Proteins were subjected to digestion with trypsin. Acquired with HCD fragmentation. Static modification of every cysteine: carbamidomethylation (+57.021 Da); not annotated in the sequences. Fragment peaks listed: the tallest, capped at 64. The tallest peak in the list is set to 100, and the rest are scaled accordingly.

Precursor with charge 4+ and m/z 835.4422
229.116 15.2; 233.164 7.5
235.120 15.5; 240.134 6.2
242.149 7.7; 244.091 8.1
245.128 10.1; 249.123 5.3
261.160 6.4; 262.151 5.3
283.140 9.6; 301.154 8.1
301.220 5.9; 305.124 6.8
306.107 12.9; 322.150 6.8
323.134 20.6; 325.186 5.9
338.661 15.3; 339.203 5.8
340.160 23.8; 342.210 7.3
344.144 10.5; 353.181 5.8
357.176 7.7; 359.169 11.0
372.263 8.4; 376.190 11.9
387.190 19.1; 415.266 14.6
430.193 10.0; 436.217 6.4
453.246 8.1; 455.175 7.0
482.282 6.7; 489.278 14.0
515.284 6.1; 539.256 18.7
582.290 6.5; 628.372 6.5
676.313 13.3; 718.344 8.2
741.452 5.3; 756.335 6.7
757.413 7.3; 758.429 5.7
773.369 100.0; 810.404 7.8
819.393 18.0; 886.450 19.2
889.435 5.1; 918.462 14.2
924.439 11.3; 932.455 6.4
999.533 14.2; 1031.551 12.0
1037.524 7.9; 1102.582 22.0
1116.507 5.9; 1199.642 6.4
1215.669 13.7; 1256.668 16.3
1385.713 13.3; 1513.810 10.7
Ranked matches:
- NPQLQDLDIFVNSVEIKEGSLLLPHYNSR: 50%
- NPQLQDLDIFVNSVEIKEGSILLPHYNSR: 50%
The I/L forms fit the peaks equally well.
Explained peaks (top candidate): 262.151 y2; 376.190 y3; 539.256 y4; 676.313 y5; 338.661 y5++; 773.369 y6; 387.190 y6++; 886.450 y7; 999.533 y8; 1199.642 y10; 1256.668 y11; 1385.713 y12; 1513.810 y13; 757.413 y13++; 340.160 b3; 453.246 b4; 924.439 b8; 1037.524 b9; 245.128 y2-NH3; 359.169 y3-NH3; 756.335 y6-NH3; 322.150 b3-H2O; 323.134 b3-NH3; 436.217 b4-NH3; 229.116 int(DL); 233.164 int(IF-CO); 235.120 int(PH); 242.149 int(QL); 244.091 int(QD); 261.160 int(IF); 339.203 int(PQL); 344.144 int(DLD); 357.176 int(LQD); 430.193 int(NSVE); 582.290 int(PQLQD)